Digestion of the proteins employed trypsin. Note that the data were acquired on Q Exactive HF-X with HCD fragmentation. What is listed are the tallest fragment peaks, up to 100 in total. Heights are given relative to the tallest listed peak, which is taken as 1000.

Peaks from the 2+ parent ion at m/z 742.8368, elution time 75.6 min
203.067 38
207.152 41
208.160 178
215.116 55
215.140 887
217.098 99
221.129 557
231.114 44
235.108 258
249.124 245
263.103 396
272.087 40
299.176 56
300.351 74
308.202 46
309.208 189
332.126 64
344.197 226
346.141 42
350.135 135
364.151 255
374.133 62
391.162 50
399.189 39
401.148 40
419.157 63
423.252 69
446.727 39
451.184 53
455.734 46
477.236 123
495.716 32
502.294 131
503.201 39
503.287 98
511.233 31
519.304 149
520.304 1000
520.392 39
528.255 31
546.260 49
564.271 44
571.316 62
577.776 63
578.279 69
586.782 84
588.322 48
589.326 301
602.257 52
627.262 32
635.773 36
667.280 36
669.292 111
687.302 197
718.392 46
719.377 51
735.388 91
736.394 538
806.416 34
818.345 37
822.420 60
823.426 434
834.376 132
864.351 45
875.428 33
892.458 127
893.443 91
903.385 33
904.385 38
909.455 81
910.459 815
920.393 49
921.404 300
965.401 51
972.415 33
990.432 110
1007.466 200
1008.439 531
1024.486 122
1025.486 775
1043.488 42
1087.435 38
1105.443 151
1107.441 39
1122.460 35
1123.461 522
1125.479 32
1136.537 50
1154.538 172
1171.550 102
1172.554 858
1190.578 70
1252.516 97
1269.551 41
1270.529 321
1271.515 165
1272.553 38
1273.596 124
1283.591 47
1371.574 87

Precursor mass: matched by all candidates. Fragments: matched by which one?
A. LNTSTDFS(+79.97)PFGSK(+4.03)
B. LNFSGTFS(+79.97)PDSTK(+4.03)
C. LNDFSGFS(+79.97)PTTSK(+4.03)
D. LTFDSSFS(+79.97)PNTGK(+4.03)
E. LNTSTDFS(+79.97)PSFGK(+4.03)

Pick D, LTFDSSFS(+79.97)PNTGK(+4.03). A count of matched b and y ions gives 1 for A, 1 for B, 1 for C, 15 for D and 2 for E.

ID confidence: near certain
Peaks accounted for: 208.16: y2, 309.21: y3, 423.25: y4, 520.30: y5, 687.30: y6, 834.38: y7, 921.40: y8, 1008.44: y9, 1123.46: y10, 1270.53: y11, 635.77: y11++, 1371.57: y12, 215.14: b2, 477.24: b4, 564.27: b5, 502.29: y5-H2O, 589.33: y6-H3PO4, 669.29: y6-H2O, 736.39: y7-H3PO4, 823.43: y8-H3PO4, 903.39: y8-H2O, 904.39: y8-NH3, 910.46: y9-H3PO4, 990.43: y9-H2O, 455.73: y9-H3PO4++, 495.72: y9-H2O++, 1025.49: y10-H3PO4, 1105.44: y10-H2O, 1172.55: y11-H3PO4, 1252.52: y11-H2O, 586.78: y11-H3PO4++, 627.26: y11-NH3++, 1273.60: y12-H3PO4, 344.20: b3-H2O, 546.26: b5-H2O, 203.07: internal DS, 217.10: internal SF-H2O, 221.13: internal TF-CO, 231.11: internal TF-H2O, 235.11: internal SF, 249.12: internal TF, 263.10: internal FD, 332.13: internal FDS-H2O, 346.14: internal TFD-H2O, 350.14: internal FDS, 364.15: internal TFD, 451.18: internal TFDS